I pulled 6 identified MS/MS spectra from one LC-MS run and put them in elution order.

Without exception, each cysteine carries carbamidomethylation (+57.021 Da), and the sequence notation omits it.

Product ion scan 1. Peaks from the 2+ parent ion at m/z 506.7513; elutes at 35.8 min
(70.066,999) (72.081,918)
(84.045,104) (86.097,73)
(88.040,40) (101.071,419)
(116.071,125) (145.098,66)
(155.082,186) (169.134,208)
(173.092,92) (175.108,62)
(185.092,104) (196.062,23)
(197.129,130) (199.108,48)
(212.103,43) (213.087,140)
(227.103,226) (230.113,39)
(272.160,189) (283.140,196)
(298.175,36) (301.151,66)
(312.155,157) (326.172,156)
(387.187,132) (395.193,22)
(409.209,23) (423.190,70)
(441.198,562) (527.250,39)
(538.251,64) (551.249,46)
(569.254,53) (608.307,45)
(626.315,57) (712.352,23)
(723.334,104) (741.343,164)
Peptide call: ATQPEVDPVG
Probability: 99%
Modified residues: none | Monoisotopic mass: 1011.4873 Da | Matched intensity: 92% | Bonds covered: 6 of 9
Annotation: {"imm. P": 70.07, "imm. V": 72.08, "imm. E-H2O": 84.05, "imm. D": 88.04, "imm. Q": 101.07, "a2": 145.10, "b2-H2O": 155.08, "int. PV-CO": 169.13, "b2": 173.09, "y2": 175.11, "int. DP-CO": 185.09, "int. PV": 197.13, "int. PE-CO": 199.11, "int. TQ-H2O": 212.10, "int. DP": 213.09, "int. PE": 227.10, "int. TQ": 230.11, "y3": 272.16, "b3-H2O": 283.14, "b3": 301.15, "int. VDP": 312.16, "int. PEV": 326.17, "y4": 387.19, "int. PEVD": 441.20, "b5": 527.25, "int. PEVDP": 538.25, "b6-H2O": 608.31, "b6": 626.32, "y7": 712.35, "b7-H2O": 723.33, "b7": 741.34}

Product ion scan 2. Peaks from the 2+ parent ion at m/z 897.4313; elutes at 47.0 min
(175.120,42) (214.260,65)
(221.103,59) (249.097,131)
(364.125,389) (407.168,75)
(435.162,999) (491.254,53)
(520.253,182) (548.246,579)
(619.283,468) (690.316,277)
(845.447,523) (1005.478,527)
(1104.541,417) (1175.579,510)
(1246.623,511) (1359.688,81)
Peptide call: (-17.03)-QHDALAAVCPGTVNTTR
Probability: 99%
Modified residues: cyclisation to pyroglutamate on the N-terminus | Monoisotopic mass: 1792.8526 Da | Matched intensity: 99% | Bonds covered: 10 of 16
Annotation: {"y1": 175.12, "a2": 221.10, "b2": 249.10, "b3": 364.13, "a4": 407.17, "b4": 435.16, "y4": 491.25, "a5": 520.25, "b5": 548.25, "b6": 619.28, "b7": 690.32, "y8": 845.45, "y9": 1005.48, "y10": 1104.54, "y11": 1175.58, "y12": 1246.62, "y13": 1359.69}

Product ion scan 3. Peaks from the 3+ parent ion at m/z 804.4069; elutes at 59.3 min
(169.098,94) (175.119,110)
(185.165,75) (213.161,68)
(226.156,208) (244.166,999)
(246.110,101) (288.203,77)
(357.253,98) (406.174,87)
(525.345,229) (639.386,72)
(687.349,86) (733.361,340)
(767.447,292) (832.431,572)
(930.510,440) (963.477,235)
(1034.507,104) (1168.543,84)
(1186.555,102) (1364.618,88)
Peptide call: RENAYVVMASSSSVYGANPALPK
Probability: 90%
Modified residues: none | Monoisotopic mass: 2410.1951 Da | Matched intensity: 87% | Bonds covered: 10 of 22
Annotation: {"int. PA": 169.10, "y2-H2O": 226.16, "y2": 244.17, "int. ASS": 246.11, "y3": 357.25, "int. YGAN": 406.17, "y5": 525.35, "y6": 639.39, "b6": 733.36, "y8": 767.45, "b7": 832.43, "y9": 930.51, "b8": 963.48, "b9": 1034.51, "b13-H2O": 1364.62}

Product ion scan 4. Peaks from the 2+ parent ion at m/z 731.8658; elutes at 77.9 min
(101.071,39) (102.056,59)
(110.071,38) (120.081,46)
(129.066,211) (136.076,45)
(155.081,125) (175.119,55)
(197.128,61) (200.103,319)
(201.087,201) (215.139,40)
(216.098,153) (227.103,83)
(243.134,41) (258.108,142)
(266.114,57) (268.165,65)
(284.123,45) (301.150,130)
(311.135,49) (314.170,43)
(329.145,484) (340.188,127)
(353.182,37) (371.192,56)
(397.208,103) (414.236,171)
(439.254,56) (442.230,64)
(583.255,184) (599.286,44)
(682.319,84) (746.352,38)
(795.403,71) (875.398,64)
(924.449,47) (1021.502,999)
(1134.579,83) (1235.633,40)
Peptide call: AGAEIPELVCFEK
Probability: 99%
Modified residues: only the fixed ones | Monoisotopic mass: 1461.7174 Da | Matched intensity: 81% | Bonds covered: 8 of 12
Annotation: {"a2": 101.07, "imm. E": 102.06, "imm. F": 120.08, "b2": 129.07, "b3": 200.10, "int. AE": 201.09, "int. EI-CO": 215.14, "int. PE": 227.10, "int. EI": 243.13, "int. GAE": 258.11, "a4": 301.15, "b4-H2O": 311.14, "int. AEI": 314.17, "b4": 329.15, "int. EIP": 340.19, "int. GAEI": 371.19, "a5": 414.24, "int. PELV": 439.25, "b5": 442.23, "y4": 583.26, "int. PELVC": 599.29, "y5": 682.32, "int. PELVCF": 746.35, "y6": 795.40, "y7": 924.45, "y8": 1021.50, "y9": 1134.58}

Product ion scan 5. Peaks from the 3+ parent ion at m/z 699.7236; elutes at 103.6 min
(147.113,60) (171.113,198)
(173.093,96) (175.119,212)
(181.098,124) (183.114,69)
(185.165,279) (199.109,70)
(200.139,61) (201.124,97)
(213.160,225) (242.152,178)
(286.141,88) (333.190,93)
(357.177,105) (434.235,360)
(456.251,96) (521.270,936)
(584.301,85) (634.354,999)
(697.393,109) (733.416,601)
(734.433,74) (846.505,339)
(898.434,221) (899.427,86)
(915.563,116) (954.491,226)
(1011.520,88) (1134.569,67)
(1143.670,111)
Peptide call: GAVDLQIADAPTVLVLSTTGR
Probability: 99%
Modified residues: none | Monoisotopic mass: 2096.1477 Da | Matched intensity: 89% | Bonds covered: 11 of 20
Annotation: {"int. AV": 171.11, "y1": 175.12, "int. PT-H2O": 181.10, "int. TV-H2O": 183.11, "int. VL-CO": 185.17, "int. PT": 199.11, "a3": 200.14, "int. TV": 201.12, "int. VL": 213.16, "int. LQ": 242.15, "int. AVD": 286.14, "y3": 333.19, "int. DLQ": 357.18, "y4": 434.24, "b5": 456.25, "y5": 521.27, "b6": 584.30, "y6": 634.35, "b7": 697.39, "y7": 733.42, "y8": 846.51, "b10": 954.49, "b12-H2O": 1134.57, "y11": 1143.67}

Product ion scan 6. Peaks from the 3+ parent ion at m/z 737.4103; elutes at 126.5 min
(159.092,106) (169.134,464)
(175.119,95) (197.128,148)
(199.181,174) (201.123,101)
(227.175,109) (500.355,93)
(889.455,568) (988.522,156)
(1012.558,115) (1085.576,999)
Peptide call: LLFPNWQLLPVGGCDLVIR
Probability: 90%
Modified residues: only the fixed ones | Monoisotopic mass: 2209.2082 Da | Matched intensity: 97% | Bonds covered: 7 of 18
Annotation: {"imm. W": 159.09, "int. PV-CO": 169.13, "y1": 175.12, "int. PV": 197.13, "a2": 199.18, "b2": 227.18, "y4": 500.36, "y8": 889.46, "y9": 988.52, "b8": 1012.56, "y10": 1085.58}

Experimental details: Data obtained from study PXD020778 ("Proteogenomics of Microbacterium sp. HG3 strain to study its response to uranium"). The sample material stems from Microbacterium sp. Recorded for this sample: strain: HG3. Proteolysis: trypsin. Measured on Q Exactive HF.